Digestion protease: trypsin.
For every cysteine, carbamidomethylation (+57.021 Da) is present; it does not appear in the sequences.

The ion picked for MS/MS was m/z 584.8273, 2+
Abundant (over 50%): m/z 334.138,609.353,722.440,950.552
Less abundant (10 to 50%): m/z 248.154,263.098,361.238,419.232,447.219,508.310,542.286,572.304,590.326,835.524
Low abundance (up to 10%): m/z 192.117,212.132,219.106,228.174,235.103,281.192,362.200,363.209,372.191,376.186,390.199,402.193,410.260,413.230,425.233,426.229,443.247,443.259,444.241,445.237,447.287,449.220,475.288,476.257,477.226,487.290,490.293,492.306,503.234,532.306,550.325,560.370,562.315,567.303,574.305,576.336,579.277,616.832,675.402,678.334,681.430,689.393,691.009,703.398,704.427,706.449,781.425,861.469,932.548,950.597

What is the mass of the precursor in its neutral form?
Take the m/z, subtract 1.00728, multiply what remains by 2, and you get 1167.640 Da.

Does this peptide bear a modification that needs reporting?
Modifications to report: none.

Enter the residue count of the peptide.
Length: 10 residues.

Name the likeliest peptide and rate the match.
AFDLITFLTK (very high, 99%)

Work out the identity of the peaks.
248.154 is y2 | 263.098 is int. FD | 334.138 is b3 | 361.238 is y3 | 376.186 is int. FDL | 443.247 is int. DLIT | 447.219 is b4 | 475.288 is int. LITF | 490.293 is y4-18 | 508.310 is y4 | 542.286 is b5-18 | 609.353 is y5 | 704.427 is y6-18 | 722.440 is y6 | 835.524 is y7 | 932.548 is y8-18 | 950.552 is y8

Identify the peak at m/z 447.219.
You are looking at b4 at m/z 447.219, which corresponds to the first 4 residues (AFDL), charge 1+.

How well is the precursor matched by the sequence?
Expected m/z 584.8343; deviation -11.9 ppm.

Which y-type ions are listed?
y2, y3, y4, y5, y6, y7 and y8.